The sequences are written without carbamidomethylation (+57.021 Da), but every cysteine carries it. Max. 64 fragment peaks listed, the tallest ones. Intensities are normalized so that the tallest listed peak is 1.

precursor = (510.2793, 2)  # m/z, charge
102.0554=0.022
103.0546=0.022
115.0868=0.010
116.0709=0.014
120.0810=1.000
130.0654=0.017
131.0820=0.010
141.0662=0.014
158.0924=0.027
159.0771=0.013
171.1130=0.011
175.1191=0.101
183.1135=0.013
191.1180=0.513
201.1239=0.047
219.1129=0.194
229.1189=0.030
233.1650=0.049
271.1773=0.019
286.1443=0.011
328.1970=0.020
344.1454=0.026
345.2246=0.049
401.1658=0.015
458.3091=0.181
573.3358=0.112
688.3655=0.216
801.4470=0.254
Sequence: AFLDDLGLR
Confidence: 0.99
Elemental formula: C46H74N12O14; Cleavages seen: 6 of 8; Protein: Putative transcriptional regulator (Ypuh-like) (scpB, Q0K9B5); Protein positions: 151-159; Taxon: Cupriavidus necator
Peak labels: 120.08 immonium F, 158.09 y1-NH3, 171.11 internal-LG, 175.12 y1, 191.12 a2, 201.12 internal-LD-CO, 219.11 b2, 229.12 internal-LD, 271.18 y2-NH3, 328.20 y3-NH3, 344.15 internal-LDD, 345.22 y3, 401.17 internal-DDLG, 458.31 y4, 573.34 y5, 688.37 y6, 801.45 y7

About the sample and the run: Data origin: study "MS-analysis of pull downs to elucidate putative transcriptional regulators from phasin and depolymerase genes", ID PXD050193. Organism of origin: Cupriavidus necator H16. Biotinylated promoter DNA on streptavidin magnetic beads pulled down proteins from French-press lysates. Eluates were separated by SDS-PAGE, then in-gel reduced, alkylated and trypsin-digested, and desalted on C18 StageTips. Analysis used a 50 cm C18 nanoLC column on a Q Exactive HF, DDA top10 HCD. Sample details: strain: Re2058/pCB113 (derived from H16); material: promoter pull-down eluate from crude protein extract; medium: mineral salts medium with canola oil and urea; treatment: promoter DNA pull-down. Peptides were produced with trypsin as the protease. Data were collected on Q Exactive HF. Fragment m/z values are singly charged equivalents where a charge could be assigned, and as recorded otherwise.